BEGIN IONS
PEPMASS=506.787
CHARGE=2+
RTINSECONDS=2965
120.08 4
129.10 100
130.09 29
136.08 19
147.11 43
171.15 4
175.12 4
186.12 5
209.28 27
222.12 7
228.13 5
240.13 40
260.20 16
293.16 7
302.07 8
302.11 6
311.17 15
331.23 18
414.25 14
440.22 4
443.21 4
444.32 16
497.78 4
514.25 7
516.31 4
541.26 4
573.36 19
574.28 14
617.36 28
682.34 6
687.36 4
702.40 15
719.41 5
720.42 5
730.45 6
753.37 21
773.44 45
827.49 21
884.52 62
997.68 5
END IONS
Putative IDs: {"(pyro)-QKAEELAIK": 0.99}
Molecular formula: C45H77N11O15; Monoisotopic mass: 1011.5601 Da; Bond coverage: 7 of 8; Taxon: Liquorilactobacillus hordei
Assignments:
  129.10 y1-H2O
  130.09 y1-NH3
  147.11 y1
  222.12 b2-H2O
  240.13 b2
  260.20 y2
  293.16 b3-H2O
  311.17 b3
  331.23 y3
  440.22 b4
  443.21 internal AEEL
  444.32 y4
  497.78 precursor-H2O 2+
  573.36 y5
  682.34 b6
  702.40 y6
  753.37 b7
  773.44 y7

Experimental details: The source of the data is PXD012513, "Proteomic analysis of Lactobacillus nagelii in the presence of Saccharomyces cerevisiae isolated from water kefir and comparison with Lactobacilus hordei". Sample conditions: organism: Liquorilactobacillus hordei; strain: TMW 1.1822; material: whole culture cells; treatment: none (single culture); time: 10 hour; medium: water kefir medium. Digestion enzyme: trypsin. Spectra from Q Exactive HF, fragmentation method HCD.